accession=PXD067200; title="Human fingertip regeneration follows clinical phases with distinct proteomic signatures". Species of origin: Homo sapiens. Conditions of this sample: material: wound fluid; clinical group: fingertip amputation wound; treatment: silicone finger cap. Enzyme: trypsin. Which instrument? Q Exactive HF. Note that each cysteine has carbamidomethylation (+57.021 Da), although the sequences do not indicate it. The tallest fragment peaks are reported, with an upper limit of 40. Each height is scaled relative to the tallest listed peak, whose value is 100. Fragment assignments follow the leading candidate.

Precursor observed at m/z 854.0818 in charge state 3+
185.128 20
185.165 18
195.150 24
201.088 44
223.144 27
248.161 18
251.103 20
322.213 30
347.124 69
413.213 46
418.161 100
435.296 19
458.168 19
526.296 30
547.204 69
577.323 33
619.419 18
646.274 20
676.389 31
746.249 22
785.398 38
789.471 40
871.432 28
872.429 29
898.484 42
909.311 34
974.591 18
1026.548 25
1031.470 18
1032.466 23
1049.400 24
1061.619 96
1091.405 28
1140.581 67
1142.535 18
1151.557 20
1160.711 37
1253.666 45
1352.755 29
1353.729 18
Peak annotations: 413.213 = y3 +HEK; 526.296 = y4 +L; 785.398 = y6 +CV; 898.484 = y7 +L; 1026.548 = y8 +Q; 1140.581 = y9 +N; 1253.666 = y10 +L; 746.249 = b6; 909.311 = b7 +Y; 1091.405 = b9-H2O; 458.168 = internal-PCAE
Top candidate: (+26.02)-M(+15.99)PCAEDYLSVVLNQLCVLHEK (0.75)
Neutral mass: 2559.224 Da